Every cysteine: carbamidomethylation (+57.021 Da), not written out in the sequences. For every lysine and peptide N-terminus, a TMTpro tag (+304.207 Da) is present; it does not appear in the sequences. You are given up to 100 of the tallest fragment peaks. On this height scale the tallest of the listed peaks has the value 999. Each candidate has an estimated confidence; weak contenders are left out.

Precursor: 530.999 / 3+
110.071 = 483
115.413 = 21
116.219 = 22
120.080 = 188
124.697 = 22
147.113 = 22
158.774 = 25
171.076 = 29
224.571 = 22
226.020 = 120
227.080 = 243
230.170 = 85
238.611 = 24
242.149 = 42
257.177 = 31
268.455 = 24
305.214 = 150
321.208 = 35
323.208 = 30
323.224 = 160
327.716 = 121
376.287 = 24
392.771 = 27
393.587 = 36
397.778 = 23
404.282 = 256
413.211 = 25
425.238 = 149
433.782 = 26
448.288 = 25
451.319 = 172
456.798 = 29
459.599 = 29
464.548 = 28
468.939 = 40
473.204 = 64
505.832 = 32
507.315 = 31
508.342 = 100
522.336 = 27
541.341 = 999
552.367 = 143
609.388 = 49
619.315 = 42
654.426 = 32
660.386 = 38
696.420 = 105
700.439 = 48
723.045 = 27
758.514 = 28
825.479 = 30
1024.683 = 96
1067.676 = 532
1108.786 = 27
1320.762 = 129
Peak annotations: y1 +K = 451.319, y2 +G = 508.342, y3 +T = 609.388, y4 +S = 696.420, b1 +V = 404.282, b2 +H = 541.341, b3 +I = 654.426, b3 2+ = 327.716, b5 2+ +LQ = 448.288, a1 = 376.287, int LQ = 242.149, Imm-H = 110.071, intact tag = 305.214
Suggested sequence: VHILQSTGK
P(correct): 0.99
Monoisotopic mass: 1589.9750 Da; Share of listed intensity explained: 48%; Cleavages seen: 7 of 8; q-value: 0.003; Observed mass: 1589.975 Da; Residues whose order the peaks leave open: L4-Q5

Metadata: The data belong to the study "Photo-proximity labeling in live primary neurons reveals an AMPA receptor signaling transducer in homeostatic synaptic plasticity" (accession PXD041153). Origin (species): Rattus norvegicus. Sample conditions: material: primary neurons. The protease used was trypsin. MS instrument: Orbitrap Exploris 480. The software merged each recognised isotope cluster into one peak at charge 1.